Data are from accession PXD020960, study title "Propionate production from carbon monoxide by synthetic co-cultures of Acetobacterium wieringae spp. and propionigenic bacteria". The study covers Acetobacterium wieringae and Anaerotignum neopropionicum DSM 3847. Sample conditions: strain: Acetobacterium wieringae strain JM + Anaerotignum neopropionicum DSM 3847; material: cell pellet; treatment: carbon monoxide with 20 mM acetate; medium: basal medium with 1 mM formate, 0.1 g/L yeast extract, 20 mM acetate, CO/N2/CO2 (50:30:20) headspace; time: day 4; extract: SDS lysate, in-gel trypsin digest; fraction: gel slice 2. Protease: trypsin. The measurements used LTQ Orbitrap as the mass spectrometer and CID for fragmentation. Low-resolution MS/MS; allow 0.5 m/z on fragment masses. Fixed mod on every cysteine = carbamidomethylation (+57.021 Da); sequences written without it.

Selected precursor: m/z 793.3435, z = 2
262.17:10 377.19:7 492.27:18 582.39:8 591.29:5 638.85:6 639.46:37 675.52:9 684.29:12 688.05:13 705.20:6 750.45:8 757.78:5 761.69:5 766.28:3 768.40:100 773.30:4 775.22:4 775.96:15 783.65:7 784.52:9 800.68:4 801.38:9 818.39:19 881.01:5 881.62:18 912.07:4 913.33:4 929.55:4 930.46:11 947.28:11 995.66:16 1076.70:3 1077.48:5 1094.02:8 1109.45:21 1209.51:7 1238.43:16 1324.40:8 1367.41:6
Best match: AFEENNIEFDDSR
Certainty: confident, 99%
Mods: none
Mass error: +2.0 ppm
Matched intensity: 80%
Bonds covered: 11 of 12
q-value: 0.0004
Observed mass: 1584.672 Da
Ion assignments:
y2: 262.17
y3: 377.19
y4: 492.27
b5: 591.29
y5: 639.46
y11-H2O^2: 675.52
y11^2: 684.29
b6: 705.20
y6-H2O: 750.45
y12^2: 757.78
y6: 768.40
precursor-H2O^2: 784.52
b7-NH3: 801.38
b7: 818.39
y7: 881.62
b8-H2O: 929.55
b8-NH3: 930.46
b8: 947.28
y8: 995.66
b9-NH3: 1077.48
y9: 1109.45
b10: 1209.51
y10: 1238.43
b11: 1324.40
y11: 1367.41